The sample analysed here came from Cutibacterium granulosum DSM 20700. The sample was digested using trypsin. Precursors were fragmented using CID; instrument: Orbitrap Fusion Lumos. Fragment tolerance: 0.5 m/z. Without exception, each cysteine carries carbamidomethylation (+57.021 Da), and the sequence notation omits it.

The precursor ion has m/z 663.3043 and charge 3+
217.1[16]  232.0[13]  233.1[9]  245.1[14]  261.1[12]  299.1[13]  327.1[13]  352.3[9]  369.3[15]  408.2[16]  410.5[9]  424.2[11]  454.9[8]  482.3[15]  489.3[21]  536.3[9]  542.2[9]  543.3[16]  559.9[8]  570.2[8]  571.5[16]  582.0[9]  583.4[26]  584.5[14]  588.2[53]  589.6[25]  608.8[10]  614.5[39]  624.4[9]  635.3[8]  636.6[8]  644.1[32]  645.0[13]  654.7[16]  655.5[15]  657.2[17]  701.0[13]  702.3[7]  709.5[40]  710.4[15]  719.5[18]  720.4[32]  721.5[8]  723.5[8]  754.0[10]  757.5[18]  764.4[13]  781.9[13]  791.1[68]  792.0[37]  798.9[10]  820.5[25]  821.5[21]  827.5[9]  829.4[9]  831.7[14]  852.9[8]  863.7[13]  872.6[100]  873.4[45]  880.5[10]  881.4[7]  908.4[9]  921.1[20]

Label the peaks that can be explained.
369.3 → y3+ +HGR
482.3 → y4+ +I
583.4 → y5+ +T
720.4 → y6+ +H
908.4 → y8+ +GM
454.9 → y8++
536.3 → y9++ +Y
644.1 → y11++ +NT
709.5 → y12++ +M
791.1 → y13++ +Y
872.6 → y14++ +Y
921.1 → y15++ +P
614.5 → y15+++
245.1 → b2+ +FP
408.2 → b3+ +Y
702.3 → b5+ +YM
754.0 → b12++
217.1 → a2+
543.3 → a4+
721.5 → y6+ isotope

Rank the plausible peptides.
FPYYMNTYGMHTIHGR
Reliability: 99%

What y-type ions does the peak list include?
y3, y4, y5, y6, y8, y9, y11, y12, y13, y14 and y15.

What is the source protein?
2-oxoglutarate ferredoxin oxidoreductase subunit beta (H641_09255, U1GE20), residues 83 to 98 (shared; other genes: 1).

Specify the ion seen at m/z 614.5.
What appears at m/z 614.5 is y15+++, namely the last 15 residues (PYYMNTYGMHTIHGR), charge 3+.

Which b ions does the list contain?
b2, b3, b5 and b12.